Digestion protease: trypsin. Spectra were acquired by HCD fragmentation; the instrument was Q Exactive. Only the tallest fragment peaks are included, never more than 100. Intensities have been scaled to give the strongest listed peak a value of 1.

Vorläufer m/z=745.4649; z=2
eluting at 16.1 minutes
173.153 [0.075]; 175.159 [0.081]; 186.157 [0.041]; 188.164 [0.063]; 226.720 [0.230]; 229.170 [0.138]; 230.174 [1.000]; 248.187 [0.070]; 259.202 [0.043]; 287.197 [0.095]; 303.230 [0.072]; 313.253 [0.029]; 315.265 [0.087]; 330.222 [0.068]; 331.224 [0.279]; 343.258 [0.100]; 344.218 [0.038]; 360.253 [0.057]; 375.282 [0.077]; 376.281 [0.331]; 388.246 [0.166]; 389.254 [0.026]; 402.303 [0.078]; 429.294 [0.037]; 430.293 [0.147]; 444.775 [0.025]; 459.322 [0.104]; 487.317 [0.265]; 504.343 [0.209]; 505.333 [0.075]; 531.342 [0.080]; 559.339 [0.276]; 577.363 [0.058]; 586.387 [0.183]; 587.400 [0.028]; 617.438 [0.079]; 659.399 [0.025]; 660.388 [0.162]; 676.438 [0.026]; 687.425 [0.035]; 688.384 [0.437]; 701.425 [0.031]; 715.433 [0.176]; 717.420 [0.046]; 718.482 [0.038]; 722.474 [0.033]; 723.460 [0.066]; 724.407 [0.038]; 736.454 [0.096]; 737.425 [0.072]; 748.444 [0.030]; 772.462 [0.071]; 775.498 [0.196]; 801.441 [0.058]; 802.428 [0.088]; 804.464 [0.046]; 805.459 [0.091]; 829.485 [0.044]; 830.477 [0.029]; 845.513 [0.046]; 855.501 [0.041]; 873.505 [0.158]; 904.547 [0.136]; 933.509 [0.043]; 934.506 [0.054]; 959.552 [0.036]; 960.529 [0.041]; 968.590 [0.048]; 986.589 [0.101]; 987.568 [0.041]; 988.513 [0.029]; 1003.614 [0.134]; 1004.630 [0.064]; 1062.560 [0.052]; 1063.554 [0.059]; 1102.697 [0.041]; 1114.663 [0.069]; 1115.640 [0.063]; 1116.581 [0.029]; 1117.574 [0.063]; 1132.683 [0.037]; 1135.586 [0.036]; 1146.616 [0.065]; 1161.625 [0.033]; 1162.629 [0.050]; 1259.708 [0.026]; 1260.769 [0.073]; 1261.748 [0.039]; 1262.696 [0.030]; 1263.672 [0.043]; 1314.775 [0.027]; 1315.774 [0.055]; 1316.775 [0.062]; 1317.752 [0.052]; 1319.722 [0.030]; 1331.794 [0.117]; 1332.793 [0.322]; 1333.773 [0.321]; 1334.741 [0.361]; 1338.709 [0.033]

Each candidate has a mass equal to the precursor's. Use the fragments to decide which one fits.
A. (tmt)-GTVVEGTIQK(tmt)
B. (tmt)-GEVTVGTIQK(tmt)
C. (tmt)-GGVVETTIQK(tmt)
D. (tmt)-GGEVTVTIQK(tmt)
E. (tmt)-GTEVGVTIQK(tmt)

(tmt)-GTVVEGTIQK(tmt), labeled A. Ion types: b and y; matched: 15 for A, 12 for B, 10 for C, 10 for D and 12 for E.

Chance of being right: 0.99
Annotation: 230.174 (cleaved tag) | 259.202 (a1) | 287.197 (b1) | 360.253 (a2) | 376.281 (y1) | 388.246 (b2) | 389.254 (b2 isotope) | 459.322 (a3) | 487.317 (b3) | 504.343 (y2) | 586.387 (b4) | 587.400 (b4 isotope) | 715.433 (b5) | 718.482 (y4) | 736.454 (p-H2O++) | 772.462 (b6) | 775.498 (y5) | 845.513 (a7) | 855.501 (b7-H2O) | 873.505 (b7) | 904.547 (y6) | 986.589 (b8) | 1003.614 (y7) | 1004.630 (y7 isotope) | 1102.697 (y8)